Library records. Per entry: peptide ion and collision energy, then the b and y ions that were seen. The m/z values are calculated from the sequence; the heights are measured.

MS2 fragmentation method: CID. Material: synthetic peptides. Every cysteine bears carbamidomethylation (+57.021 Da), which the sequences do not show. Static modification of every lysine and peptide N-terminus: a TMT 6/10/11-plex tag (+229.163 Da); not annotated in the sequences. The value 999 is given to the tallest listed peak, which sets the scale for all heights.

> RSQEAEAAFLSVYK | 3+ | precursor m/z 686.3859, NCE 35
365.7059 ... 20 <b4(2+)>
376.2757 ... 200 <y1>
401.2245 ... 10 <b5(2+)>
465.7458 ... 80 <b6(2+)>
473.3033 ... 20 <b2>
501.2643 ... 90 <b7(2+)>
536.7828 ... 320 <b8(2+)>
539.3391 ... 999 <y2>
601.3619 ... 20 <b3>
610.3171 ... 769 <b9(2+)>
638.4075 ... 280 <y3>
664.3766 ... 10 <y10(2+)>
666.8591 ... 579 <b10(2+)>
710.3751 ... 390 <b11(2+)>
725.4395 ... 569 <y4>
759.9093 ... 320 <b12(2+)>
792.9272 ... 10 <y12(2+)>
801.4417 ... 30 <b5>
838.5236 ... 140 <y5>
841.4410 ... 240 <b13(2+)>
930.4843 ... 10 <b6>
985.5920 ... 50 <y6>
1001.5214 ... 10 <b7>
1056.6292 ... 10 <y7>
1072.5585 ... 50 <b8>
1127.6663 ... 10 <y8>
1219.6268 ... 50 <b9>
1332.7109 ... 20 <b10>

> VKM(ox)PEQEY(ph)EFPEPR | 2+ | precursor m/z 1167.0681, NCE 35
329.2386 ... 30 <b1>
401.2143 ... 20 <y3>
498.2671 ... 290 <y4>
573.7288 ... 10 <y8(2+)>
645.3355 ... 609 <y5>
658.8679 ... 120 <b7(2+)>
686.4965 ... 799 <b2>
702.2794 ... 10 <y10(2+)>
750.8058 ... 10 <y11(2+)>
774.3781 ... 70 <y6>
780.3827 ... 20 <b8(2+)>
824.3235 ... 40 <y12(2+)>
833.5319 ... 519 <b3>
844.9040 ... 50 <b9(2+)>
918.4382 ... 60 <b10(2+)>
930.5847 ... 40 <b4>
1002.9524 ... 360 <y13(2+)>
1017.4077 ... 350 <y7>
1031.4858 ... 100 <b12(2+)>
1059.6273 ... 330 <b5>
1080.0122 ... 110 <b13(2+)>
1146.4503 ... 60 <y8>
1187.6858 ... 80 <b6>
1274.5089 ... 20 <y9>
1316.7284 ... 220 <b7>
1403.5515 ... 80 <y10>
1500.6042 ... 999 <y11>
1559.7581 ... 50 <b8>
1647.6396 ... 140 <y12>
1688.8007 ... 280 <b9>
1835.8691 ... 170 <b10>
1932.9219 ... 10 <b11>

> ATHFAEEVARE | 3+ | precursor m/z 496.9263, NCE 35
270.1606 ... 549 <b3(2+)>
301.2073 ... 30 <b1>
304.1616 ... 50 <y2>
343.6948 ... 549 <b4(2+)>
375.1987 ... 200 <y3>
379.2133 ... 440 <b5(2+)>
402.2550 ... 150 <b2>
443.7346 ... 260 <b6(2+)>
474.2671 ... 250 <y4>
475.7325 ... 150 <y8(2+)>
508.2560 ... 450 <b7(2+)>
539.3139 ... 999 <b3>
544.2620 ... 50 <y9(2+)>
557.7902 ... 150 <b8(2+)>
593.3087 ... 40 <b9(2+)>
594.7858 ... 20 <y10(2+)>
603.3097 ... 400 <y5>
671.3593 ... 60 <b10(2+)>
686.3823 ... 50 <b4>
732.3522 ... 629 <y6>
757.4194 ... 20 <b5>
803.3893 ... 569 <y7>
950.4578 ... 80 <y8>

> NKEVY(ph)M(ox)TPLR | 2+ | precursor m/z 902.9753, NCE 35
288.2030 ... 10 <y2>
317.1731 ... 20 <y5(2+)>
344.2131 ... 40 <b1>
385.2558 ... 220 <y3>
486.3035 ... 70 <y4>
633.3389 ... 10 <y5>
660.3272 ... 40 <b6(2+)>
701.4710 ... 330 <b2>
710.8510 ... 30 <b7(2+)>
731.3724 ... 140 <y9(2+)>
759.3774 ... 20 <b8(2+)>
815.9194 ... 130 <b9(2+)>
830.5136 ... 999 <b3>
876.3685 ... 170 <y6>
929.5820 ... 190 <b4>
975.4370 ... 140 <y7>
1104.4795 ... 40 <y8>
1172.6117 ... 80 <b5>
1319.6471 ... 20 <b6>
1420.6948 ... 80 <b7>
1461.7374 ... 30 <y9>
1517.7476 ... 70 <b8>
1630.8315 ... 150 <b9>

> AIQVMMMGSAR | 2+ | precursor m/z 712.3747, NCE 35
246.1561 ... 33 <y2>
301.2073 ... 576 <b1>
333.1881 ... 22 <y3>
390.2096 ... 65 <y4>
414.2914 ... 521 <b2>
441.7033 ... 11 <y8(2+)>
521.2501 ... 152 <y5>
542.3500 ... 749 <b3>
562.2747 ... 33 <y10(2+)>
641.4184 ... 782 <b4>
652.2905 ... 293 <y6>
772.4589 ... 815 <b5>
783.3310 ... 619 <y7>
882.3994 ... 630 <y8>
903.4993 ... 652 <b6>
1010.4580 ... 999 <y9>
1034.5398 ... 315 <b7>
1091.5613 ... 163 <b8>
1123.5421 ... 727 <y10>
1178.5934 ... 163 <b9>
1249.6305 ... 76 <b10>

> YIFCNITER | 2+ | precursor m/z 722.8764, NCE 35
304.1616 ... 20 <y2>
393.2336 ... 739 <b1>
405.2092 ... 70 <y3>
506.3176 ... 649 <b2>
518.2933 ... 90 <y4>
632.3362 ... 110 <y5>
653.3860 ... 440 <b3>
792.3669 ... 310 <y6>
813.4167 ... 240 <b4>
927.4596 ... 629 <b5>
939.4353 ... 999 <y7>
1040.5437 ... 519 <b6>
1052.5193 ... 919 <y8>
1141.5913 ... 230 <b7>
1270.6339 ... 390 <b8>

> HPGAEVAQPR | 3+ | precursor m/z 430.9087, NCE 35
175.1190 ... 50 <y1>
200.6188 ... 20 <y3(2+)>
232.6446 ... 20 <b2(2+)>
261.1553 ... 220 <b3(2+)>
272.1717 ... 180 <y2>
285.6715 ... 30 <y5(2+)>
296.6739 ... 160 <b4(2+)>
350.1928 ... 20 <y6(2+)>
361.1952 ... 729 <b5(2+)>
367.2291 ... 999 <b1>
385.7114 ... 20 <y7(2+)>
400.2303 ... 150 <y3>
410.7294 ... 509 <b6(2+)>
414.2221 ... 30 <y8(2+)>
446.2479 ... 90 <b7(2+)>
462.7485 ... 939 <y9(2+)>
471.2674 ... 599 <y4>
510.2772 ... 150 <b8(2+)>
521.3033 ... 40 <b3>
558.8036 ... 40 <b9(2+)>
570.3358 ... 290 <y5>
592.3405 ... 60 <b4>
699.3784 ... 130 <y6>
721.3831 ... 60 <b5>
770.4155 ... 80 <y7>
827.4370 ... 50 <y8>

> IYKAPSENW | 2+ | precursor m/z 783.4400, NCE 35
343.2543 ... 120 <b1>
467.8099 ... 130 <b4(2+)>
506.3176 ... 60 <b2>
516.3363 ... 10 <b5(2+)>
559.8524 ... 90 <b6(2+)>
624.3737 ... 420 <b7(2+)>
632.2675 ... 140 <y5>
681.3951 ... 999 <b8(2+)>
703.3046 ... 70 <y6>
863.5755 ... 170 <b3>
934.6126 ... 210 <b4>
1060.5625 ... 90 <y7>
1118.6974 ... 20 <b6>
1223.6259 ... 240 <y8>
1247.7400 ... 30 <b7>

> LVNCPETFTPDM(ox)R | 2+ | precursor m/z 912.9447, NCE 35
322.1544 ... 307 <y2>
343.2543 ... 154 <b1>
442.3227 ... 154 <b2>
534.2341 ... 77 <y4>
556.3656 ... 154 <b3>
716.3962 ... 230 <b4>
883.3978 ... 154 <y7>
942.4916 ... 230 <b6>
1109.4932 ... 154 <y9>
1190.6077 ... 154 <b8>
1291.6554 ... 230 <b9>
1383.5668 ... 77 <y11>
1503.7351 ... 999 <b11>

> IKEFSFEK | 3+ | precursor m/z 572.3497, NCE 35
343.2543 ... 120 <b1>
350.7597 ... 140 <b2(2+)>
376.2757 ... 330 <y1>
415.2810 ... 999 <b3(2+)>
488.8152 ... 649 <b4(2+)>
505.3183 ... 250 <y2>
532.3312 ... 400 <b5(2+)>
605.8654 ... 130 <b6(2+)>
652.3867 ... 360 <y3>
670.3867 ... 549 <b7(2+)>
686.8975 ... 529 <y7(2+)>
700.5121 ... 60 <b2>
739.4188 ... 539 <y4>
829.5547 ... 40 <b3>
886.4872 ... 350 <y5>
976.6232 ... 30 <b4>
1015.5298 ... 80 <y6>
1063.6552 ... 40 <b5>
1210.7236 ... 20 <b6>
1339.7662 ... 30 <b7>

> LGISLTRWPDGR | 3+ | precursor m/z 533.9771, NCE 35
232.1404 ... 350 <y2>
343.2543 ... 10 <b1>
444.2201 ... 30 <y4>
485.8160 ... 60 <b7(2+)>
500.7698 ... 20 <y8(2+)>
513.3598 ... 30 <b3>
578.8557 ... 30 <b8(2+)>
600.3918 ... 20 <b4>
629.3386 ... 20 <y11(2+)>
630.2994 ... 40 <y5>
684.8955 ... 999 <b10(2+)>
713.4759 ... 50 <b5>

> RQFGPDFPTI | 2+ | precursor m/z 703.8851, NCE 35
233.1496 ... 10 <y2>
330.2024 ... 40 <y3>
386.2713 ... 10 <b1>
408.2399 ... 20 <b5(2+)>
465.7534 ... 999 <b6(2+)>
477.2708 ... 150 <y4>
539.2876 ... 100 <b7(2+)>
587.8140 ... 60 <b8(2+)>
638.3378 ... 60 <b9(2+)>
661.3983 ... 20 <b3>
718.4198 ... 20 <b4>
930.4995 ... 360 <b6>
1077.5679 ... 70 <b7>